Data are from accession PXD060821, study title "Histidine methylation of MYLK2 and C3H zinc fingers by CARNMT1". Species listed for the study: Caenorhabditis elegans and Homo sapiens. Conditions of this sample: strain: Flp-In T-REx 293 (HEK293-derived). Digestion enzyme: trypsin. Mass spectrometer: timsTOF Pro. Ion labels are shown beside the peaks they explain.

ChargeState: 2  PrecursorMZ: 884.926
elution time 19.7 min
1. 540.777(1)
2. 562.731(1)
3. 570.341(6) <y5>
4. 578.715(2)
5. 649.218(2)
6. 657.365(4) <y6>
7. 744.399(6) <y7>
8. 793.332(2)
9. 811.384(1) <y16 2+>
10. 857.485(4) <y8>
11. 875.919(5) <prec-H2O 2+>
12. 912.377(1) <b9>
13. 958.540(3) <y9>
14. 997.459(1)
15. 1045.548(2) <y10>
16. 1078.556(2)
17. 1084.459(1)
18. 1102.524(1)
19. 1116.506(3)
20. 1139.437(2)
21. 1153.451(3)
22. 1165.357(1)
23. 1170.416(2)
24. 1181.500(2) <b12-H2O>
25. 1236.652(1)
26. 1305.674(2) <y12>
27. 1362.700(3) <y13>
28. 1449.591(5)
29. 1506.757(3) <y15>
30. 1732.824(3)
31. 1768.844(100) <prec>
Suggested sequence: FDGSGPYSTLSSPQLGR
Certainty: 0.99
Alternative assignments: none found
Mods: none; Molecular formula: C77H117N21O27; Calculated mass: 1767.8428 Da; Backbone bonds with an ion: 10 of 16; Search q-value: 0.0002; Protein: Deoxyribonuclease-1-like 1 (DNASE1L1, P49184); Position in protein: 76-92; Order taken from the database: G3-S4, P6-Y7, P13-R17